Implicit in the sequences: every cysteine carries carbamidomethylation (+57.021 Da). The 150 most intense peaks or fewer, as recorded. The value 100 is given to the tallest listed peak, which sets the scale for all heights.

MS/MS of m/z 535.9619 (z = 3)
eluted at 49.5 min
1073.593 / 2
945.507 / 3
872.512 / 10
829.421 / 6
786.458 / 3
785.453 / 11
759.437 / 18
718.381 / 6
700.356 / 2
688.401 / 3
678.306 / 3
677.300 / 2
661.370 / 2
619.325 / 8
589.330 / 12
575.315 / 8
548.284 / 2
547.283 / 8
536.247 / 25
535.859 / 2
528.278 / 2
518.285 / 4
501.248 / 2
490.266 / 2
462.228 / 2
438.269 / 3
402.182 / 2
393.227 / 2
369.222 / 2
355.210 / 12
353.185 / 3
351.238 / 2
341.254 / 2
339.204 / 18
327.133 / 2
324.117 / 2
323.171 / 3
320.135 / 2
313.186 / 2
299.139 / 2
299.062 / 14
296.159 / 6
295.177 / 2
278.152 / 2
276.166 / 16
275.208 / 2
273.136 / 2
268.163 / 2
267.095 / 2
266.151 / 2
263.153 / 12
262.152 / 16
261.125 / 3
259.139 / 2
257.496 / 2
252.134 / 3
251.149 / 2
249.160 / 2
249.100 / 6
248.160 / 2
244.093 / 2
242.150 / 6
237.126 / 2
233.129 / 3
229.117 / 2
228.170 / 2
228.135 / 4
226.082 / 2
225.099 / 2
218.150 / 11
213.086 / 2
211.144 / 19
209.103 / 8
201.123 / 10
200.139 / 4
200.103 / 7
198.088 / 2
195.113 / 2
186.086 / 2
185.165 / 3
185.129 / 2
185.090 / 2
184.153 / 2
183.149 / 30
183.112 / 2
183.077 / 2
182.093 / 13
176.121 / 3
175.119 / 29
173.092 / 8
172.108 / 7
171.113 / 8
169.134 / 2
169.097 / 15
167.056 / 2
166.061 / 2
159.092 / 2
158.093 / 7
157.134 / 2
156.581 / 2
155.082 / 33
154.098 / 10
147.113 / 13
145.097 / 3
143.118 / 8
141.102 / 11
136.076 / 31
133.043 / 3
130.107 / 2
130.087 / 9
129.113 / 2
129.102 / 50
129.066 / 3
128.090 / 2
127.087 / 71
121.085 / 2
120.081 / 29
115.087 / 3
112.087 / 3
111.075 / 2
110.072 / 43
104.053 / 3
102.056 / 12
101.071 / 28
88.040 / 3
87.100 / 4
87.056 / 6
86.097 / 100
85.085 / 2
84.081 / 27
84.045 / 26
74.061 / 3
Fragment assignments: 86.097 (L/I immonium); 127.087 (a2); 129.102 (y1-H2O); 110.072 (H immonium); 155.082 (b2); 136.076 (Y immonium); 101.071 (Q immonium); 84.081 (K-NH3 immonium); 84.045 (Q-NH3 immonium); 339.204 (PLQ internal); 147.113 (y1); 355.210 (y3); 218.150 (y2); 201.123 (y2-NH3); 130.087 (y1-NH3); 619.325 (y5); 829.421 (y7-NH3); 718.381 (y6); 200.139 (y2-H2O); 87.100 (L/I immonium M+1); 252.134 (b3); 323.171 (b4); 945.507 (y8); 74.061 (y1++); 438.269 (PLQV internal); 528.278 (y9-H2O++); 1073.593 (y9); 130.107 (y1-H2O M+1); 661.370 (b7); 501.248 (y4-NH3); 295.177 (a4); 128.090 (a2 M+1); 266.151 (PPA internal); 111.075 (H immonium M+1); 85.085 (K-NH3 immonium M+1)
Best match: GPPAPLQVQVTYHAK, probability 0.99
Mass error: -2.2 ppm; Source protein: non-specific serine/threonine protein kinase (WNK2, A0ABI7X287); Location: 564-578; Neutral mass: 1604.864 Da; Order taken from the database: G1-P2, P5-L6, V8-Q9, T11-Y12

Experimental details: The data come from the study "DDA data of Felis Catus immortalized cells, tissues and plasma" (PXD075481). Sample species: Felis catus. Conditions of this sample: material: brain tissue; health: healthy. Enzyme used for proteolysis: trypsin. How were the spectra acquired? On Q Exactive HF, using HCD.